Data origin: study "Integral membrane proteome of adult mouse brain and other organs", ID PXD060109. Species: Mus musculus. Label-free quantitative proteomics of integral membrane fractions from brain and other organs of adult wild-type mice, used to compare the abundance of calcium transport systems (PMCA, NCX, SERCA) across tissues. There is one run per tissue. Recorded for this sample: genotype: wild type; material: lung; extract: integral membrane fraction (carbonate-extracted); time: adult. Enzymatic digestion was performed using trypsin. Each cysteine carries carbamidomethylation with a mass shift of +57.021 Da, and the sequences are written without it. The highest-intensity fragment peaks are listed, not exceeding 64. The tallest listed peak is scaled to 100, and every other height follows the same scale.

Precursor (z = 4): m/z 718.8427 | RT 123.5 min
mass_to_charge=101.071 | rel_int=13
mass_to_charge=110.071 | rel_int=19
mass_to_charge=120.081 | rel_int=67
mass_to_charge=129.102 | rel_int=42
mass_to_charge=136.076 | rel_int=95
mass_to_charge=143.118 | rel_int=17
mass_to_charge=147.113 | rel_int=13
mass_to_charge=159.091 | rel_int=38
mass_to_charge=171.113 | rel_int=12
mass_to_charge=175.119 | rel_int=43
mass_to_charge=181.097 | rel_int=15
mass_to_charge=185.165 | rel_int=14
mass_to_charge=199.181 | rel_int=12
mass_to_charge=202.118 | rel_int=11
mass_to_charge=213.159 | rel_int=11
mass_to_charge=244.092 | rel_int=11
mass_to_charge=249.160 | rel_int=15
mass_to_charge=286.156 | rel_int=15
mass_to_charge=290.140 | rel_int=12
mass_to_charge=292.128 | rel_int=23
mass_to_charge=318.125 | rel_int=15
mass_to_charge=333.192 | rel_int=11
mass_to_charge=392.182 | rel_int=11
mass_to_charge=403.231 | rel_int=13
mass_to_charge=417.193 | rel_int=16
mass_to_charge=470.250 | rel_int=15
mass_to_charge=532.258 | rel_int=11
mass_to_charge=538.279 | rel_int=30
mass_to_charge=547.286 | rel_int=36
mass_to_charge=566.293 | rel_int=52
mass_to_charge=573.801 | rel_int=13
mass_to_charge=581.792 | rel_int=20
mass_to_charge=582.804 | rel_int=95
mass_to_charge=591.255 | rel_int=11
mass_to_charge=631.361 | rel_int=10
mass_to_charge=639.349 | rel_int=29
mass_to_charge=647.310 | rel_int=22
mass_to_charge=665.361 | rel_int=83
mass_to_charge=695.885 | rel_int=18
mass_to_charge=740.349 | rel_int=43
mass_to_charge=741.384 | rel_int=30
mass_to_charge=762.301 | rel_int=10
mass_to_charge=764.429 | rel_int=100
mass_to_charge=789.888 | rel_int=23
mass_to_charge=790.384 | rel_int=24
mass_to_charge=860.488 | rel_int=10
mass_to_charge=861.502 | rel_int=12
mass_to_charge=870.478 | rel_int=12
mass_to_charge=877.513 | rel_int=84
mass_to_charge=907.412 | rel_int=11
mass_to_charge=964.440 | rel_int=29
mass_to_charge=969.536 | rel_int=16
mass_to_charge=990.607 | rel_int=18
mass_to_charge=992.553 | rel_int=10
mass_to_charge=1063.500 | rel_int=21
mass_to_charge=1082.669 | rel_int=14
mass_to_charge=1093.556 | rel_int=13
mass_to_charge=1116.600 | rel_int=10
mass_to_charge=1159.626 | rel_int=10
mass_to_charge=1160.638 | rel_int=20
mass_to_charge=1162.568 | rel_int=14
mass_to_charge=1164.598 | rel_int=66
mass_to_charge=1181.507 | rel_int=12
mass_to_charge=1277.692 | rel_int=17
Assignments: 147.113 (y1 +K); 333.192 (y2 +W); 470.250 (y3 +H); 907.412 (y7); 964.440 (y8 +G); 1063.500 (y9 +V); 532.258 (y9²⁺); 1162.568 (y10 +V); 581.792 (y10²⁺); 647.310 (y11²⁺ +M); 740.349 (y12²⁺ +W); 789.888 (y13²⁺ +V); 292.128 (b2 +YQ); 1181.507 (b9); 591.255 (b9²⁺); 790.384 (b12²⁺ +LVW); 129.102 (y1-H2O); 417.193 (internal VWM); 101.071 (imm Q); 110.071 (imm H); 136.076 (imm Y); 159.091 (imm W)
Assignment: YQKPEEYDQLVWMVVGHQGDHWK 0.99
PTMs: none; Precursor mass error: -0.8 ppm; Bonds covered: 12 of 22; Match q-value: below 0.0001; From protein: Neuropilin-1 (Nrp1, P97333); Protein positions: 742-764; Measured neutral mass: 2871.342 Da
Looks chimeric with: GITSRPEPPSAAILVVYLDR, 3+, precursor 718.74. Ions: 171.113 (b2); 175.119 (y1); 403.231 (y3); 566.293 (y4); 665.361 (y5); 741.384 (b7); 764.429 (y6); 877.513 (y7); 1093.556 (b11); 1164.598 (b12)